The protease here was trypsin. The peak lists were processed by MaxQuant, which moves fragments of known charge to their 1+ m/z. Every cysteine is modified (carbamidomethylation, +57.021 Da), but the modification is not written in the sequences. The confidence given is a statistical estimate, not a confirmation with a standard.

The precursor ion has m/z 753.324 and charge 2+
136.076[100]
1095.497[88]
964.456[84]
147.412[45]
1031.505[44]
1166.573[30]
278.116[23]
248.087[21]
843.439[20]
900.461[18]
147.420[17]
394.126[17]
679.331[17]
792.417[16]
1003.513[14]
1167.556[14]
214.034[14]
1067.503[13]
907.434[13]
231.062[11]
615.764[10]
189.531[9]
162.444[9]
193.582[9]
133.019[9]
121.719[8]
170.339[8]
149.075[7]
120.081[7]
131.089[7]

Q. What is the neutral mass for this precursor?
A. 1504.633 Da, the result of (m/z minus 1.00728) times 2.

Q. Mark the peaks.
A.
248.087 → y2 +ND
679.331 → b5
792.417 → b6 +L
907.434 → b7 +D
964.456 → b8 +G
1095.497 → b9 +M
231.062 → y2-NH3
394.126 → y3-NH3
843.439 → b7-CH4SO
900.461 → b8-CH4SO
1031.505 → b9-CH4SO
1067.503 → a9
278.116 → YN internal
120.081 → imm F
136.076 → imm Y

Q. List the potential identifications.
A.
- RM[Oxidation]DFLLDGMYND [99%]

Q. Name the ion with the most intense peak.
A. The signal at m/z 136.076 is annotated imm Y: the immonium ion of tyrosine.

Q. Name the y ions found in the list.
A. y2.